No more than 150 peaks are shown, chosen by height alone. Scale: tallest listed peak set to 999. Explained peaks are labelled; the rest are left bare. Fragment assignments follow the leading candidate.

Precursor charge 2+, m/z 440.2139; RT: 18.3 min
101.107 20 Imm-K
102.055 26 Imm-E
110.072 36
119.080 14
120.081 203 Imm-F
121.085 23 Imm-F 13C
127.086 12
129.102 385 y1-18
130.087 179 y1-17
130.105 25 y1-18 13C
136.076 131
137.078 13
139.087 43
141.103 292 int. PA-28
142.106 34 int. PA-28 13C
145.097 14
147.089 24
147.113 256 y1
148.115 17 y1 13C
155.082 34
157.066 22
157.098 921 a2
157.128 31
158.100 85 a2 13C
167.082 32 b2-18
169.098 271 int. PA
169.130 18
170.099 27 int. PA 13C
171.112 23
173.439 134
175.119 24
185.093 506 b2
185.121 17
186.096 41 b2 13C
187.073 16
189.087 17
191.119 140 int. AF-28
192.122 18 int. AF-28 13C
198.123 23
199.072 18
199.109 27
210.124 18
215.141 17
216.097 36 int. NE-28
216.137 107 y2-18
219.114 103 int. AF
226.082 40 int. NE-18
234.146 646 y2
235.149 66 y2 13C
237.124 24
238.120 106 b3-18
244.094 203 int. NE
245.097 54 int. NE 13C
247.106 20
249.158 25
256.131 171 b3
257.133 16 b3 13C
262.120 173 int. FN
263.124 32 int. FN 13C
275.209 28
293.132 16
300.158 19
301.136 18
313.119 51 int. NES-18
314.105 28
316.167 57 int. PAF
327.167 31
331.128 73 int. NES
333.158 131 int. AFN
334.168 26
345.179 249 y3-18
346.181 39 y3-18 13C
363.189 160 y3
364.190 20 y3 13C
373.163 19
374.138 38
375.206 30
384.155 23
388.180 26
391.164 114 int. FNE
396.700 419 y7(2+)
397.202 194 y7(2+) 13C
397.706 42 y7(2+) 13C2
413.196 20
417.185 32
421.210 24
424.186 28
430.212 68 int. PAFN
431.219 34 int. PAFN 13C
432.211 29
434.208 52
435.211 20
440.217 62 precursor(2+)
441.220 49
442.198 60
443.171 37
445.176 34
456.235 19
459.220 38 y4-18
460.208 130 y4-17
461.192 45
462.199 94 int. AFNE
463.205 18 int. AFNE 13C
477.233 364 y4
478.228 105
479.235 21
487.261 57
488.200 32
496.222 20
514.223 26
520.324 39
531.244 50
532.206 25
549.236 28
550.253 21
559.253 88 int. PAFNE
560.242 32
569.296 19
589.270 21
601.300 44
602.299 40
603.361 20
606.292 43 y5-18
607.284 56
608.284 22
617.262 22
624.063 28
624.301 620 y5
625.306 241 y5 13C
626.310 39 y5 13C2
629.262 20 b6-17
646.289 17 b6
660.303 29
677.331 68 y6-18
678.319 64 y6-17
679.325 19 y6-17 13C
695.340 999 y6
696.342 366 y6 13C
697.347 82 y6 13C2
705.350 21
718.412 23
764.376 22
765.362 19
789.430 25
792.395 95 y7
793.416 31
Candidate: SPAFNESK
Certainty: 99%
PTMs: none
Formula: C38H58N10O14
Precursor mass error: -0.2 ppm
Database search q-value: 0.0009
Taxon: Fusobacterium nucleatum
Measured neutral mass: 878.413 Da

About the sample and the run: The sample is from Fusobacterium nucleatum subsp. nucleatum ATCC 23726. Recorded for this sample: strain: ATCC 23726. Peptides were generated by digestion with trypsin. Instrument: Orbitrap Fusion (fragmentation by HCD).